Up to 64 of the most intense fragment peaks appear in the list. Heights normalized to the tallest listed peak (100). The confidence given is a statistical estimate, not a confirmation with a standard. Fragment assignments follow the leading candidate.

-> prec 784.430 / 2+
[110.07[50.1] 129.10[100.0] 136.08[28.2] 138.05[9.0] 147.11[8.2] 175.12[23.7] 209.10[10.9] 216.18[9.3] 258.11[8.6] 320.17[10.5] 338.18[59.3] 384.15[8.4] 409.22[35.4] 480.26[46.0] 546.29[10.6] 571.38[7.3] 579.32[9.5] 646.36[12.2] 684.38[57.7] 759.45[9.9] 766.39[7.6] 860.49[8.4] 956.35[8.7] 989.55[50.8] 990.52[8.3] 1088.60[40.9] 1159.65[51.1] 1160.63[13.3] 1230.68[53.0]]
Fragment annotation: H immonium = 110.07 | y1-H2O = 129.10 | y1 = 147.11 | internal HA = 209.10 | b3-H2O = 320.17 | b3 = 338.18 | b4 = 409.22 | b5 = 480.26 | b6 = 579.32 | y5 = 646.36 | y12++ = 684.38 | y6 = 759.45 | y7 = 860.49 | y8 = 989.55 | y9 = 1088.60 | y10 = 1159.65 | y11 = 1230.68
Interpretation: SLHAAVETLTNQRK [secure]
Share of listed intensity explained: 81%; Backbone bonds with an ion: 9 of 13; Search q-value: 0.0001; Neutral mass: 1566.845 Da; Order taken from the database: S1-L2, T10-R13

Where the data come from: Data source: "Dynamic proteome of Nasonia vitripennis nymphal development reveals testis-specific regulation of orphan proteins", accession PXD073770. The sample was obtained from Nasonia vitripennis. Proteolytic enzyme: trypsin. MS used: Q Exactive HF.